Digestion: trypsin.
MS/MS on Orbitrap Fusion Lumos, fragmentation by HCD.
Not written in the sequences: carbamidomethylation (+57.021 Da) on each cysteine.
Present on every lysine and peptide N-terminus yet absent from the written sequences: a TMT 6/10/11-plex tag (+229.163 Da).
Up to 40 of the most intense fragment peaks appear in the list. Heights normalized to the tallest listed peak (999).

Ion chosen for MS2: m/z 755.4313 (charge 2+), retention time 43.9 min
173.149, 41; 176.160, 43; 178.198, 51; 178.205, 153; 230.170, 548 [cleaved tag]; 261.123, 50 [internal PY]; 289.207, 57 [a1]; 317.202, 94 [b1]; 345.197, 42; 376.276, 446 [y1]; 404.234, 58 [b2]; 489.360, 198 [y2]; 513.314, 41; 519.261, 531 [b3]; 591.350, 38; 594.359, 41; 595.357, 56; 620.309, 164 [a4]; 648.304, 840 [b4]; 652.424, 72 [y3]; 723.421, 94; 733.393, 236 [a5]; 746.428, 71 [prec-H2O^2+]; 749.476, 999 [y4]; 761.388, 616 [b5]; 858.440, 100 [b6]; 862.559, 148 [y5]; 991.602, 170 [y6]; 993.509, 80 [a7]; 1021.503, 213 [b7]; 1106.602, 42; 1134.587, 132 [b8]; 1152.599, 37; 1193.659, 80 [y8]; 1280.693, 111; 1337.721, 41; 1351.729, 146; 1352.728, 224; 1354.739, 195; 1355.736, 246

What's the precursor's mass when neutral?
1508.848 Da, from (m/z − 1.00728) × 2.

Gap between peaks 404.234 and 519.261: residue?
Taking the difference yields 115.027, in agreement with aspartate (D), residue mass 115.027.

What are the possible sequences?
SSDELPYLK (confidence 99%)

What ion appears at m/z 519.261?
The peak at m/z 519.261 is b3: the first 3 residues (SSD), charge 1+.

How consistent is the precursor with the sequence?
Compared with the calculated m/z (755.4319), the error amounts to -0.8 ppm.